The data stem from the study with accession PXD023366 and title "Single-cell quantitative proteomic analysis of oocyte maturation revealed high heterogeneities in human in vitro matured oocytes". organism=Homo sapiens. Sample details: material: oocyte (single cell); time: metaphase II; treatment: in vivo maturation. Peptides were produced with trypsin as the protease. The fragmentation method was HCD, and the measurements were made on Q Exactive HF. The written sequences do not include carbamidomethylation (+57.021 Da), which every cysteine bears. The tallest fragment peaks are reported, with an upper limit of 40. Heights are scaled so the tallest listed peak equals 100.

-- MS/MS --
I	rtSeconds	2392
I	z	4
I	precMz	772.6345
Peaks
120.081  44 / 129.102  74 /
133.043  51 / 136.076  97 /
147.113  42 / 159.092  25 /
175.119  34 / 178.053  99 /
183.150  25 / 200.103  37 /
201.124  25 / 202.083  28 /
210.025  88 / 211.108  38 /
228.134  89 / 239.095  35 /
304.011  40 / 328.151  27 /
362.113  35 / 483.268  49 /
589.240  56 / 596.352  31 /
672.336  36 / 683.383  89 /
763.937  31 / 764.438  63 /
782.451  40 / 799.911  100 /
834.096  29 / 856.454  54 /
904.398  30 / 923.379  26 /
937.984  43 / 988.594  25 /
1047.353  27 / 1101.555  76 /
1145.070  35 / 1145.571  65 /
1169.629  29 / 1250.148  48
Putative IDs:
1. VQSNCPLSPTEYLGEDKTSAQVSLAAGHK: probable
Modified residues: only the fixed ones
Chemical formula: C131H211N37O47S
Theoretical neutral mass: 3086.4979 Da
Precursor mass error: +3.6 ppm
Assigned peaks:
129.102,y1-H2O
133.043,imm(C(cam))
136.076,imm(Y)
147.113,y1
200.103,internal AQ
201.124,internal LS
202.083,internal SN
211.108,b2-NH3
228.134,b2
328.151,internal PTE
362.113,internal SNC
483.268,y5
589.240,b5
596.352,y6
683.383,y7
764.438,y8-H2O
782.451,y8
799.911,y16²⁺
856.454,y17²⁺
937.984,y18²⁺
1101.555,y21²⁺
1145.070,y22²⁺
1145.571,y22²⁺ isotope
1169.629,y12
1250.148,y24²⁺